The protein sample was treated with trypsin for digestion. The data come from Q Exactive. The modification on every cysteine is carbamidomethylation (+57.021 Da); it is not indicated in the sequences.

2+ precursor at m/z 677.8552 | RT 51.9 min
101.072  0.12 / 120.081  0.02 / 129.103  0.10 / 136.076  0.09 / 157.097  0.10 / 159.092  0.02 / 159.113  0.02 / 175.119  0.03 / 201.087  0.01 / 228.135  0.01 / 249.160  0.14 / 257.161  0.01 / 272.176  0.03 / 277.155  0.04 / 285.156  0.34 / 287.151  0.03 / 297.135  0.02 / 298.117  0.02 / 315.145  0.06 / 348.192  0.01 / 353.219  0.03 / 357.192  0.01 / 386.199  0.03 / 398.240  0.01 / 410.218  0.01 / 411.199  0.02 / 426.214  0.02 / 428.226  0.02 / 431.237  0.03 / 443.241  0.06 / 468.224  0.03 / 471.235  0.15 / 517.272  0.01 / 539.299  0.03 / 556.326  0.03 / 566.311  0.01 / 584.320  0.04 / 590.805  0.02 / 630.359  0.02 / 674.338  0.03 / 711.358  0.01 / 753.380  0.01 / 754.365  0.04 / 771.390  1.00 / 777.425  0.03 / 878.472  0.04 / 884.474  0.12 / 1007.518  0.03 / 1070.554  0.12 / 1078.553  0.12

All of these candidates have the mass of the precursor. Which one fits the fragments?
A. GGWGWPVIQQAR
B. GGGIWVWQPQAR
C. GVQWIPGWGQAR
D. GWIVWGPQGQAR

Selected: C, GVQWIPGWGQAR. Matching b and y ions: 1 for A, 5 for B, 11 for C and 4 for D.

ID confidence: 99%
Assigned peaks:
y1	175.119
y4	431.237
y6	674.338
y7	771.390
y7++	386.199
y8	884.474
y9	1070.554
b2	157.097
b3	285.156
b4	471.235
b5	584.320
y3-NH3	357.192
y7-NH3	754.365
b5-H2O	566.311
a2	129.103
a3	257.161
a4	443.241
a5	556.326
VQ internal	228.135
QW-CO internal	287.151
QW internal	315.145
QWI internal	428.226
immonium Q	101.072
immonium W	159.092
Likely co-fragmented peptide: YIAETFLENVR, charge 2, m/z 677.85; its peaks: b2 277.155, b3 348.192, y4 517.272, y5 630.359, y6 777.425, y7 878.472, y8 1007.518, y9 1078.553